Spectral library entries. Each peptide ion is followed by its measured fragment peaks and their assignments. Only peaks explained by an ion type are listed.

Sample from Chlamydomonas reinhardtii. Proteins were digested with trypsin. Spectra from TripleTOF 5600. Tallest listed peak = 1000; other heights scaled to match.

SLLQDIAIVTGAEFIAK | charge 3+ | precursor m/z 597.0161
173.13 / 141 "a2",
201.12 / 282 "b2",
218.15 / 141 "y2",
314.20 / 141 "b3",
331.24 / 141 "y3",
357.18 / 141 "int. LQD",
390.20 / 141 "int. EFI",
418.73 / 141 "y8(2+)",
428.22 / 282 "int. QDIA",
442.27 / 141 "b4",
478.30 / 141 "y4",
678.39 / 282 "y6",
723.40 / 282 "b7-H2O",
735.40 / 282 "y7",
741.42 / 282 "b7",
836.47 / 706 "y8",
836.48 / 1000 "b8-H2O",
854.50 / 282 "b8",
935.55 / 424 "b9-H2O"
Match probability: 0.99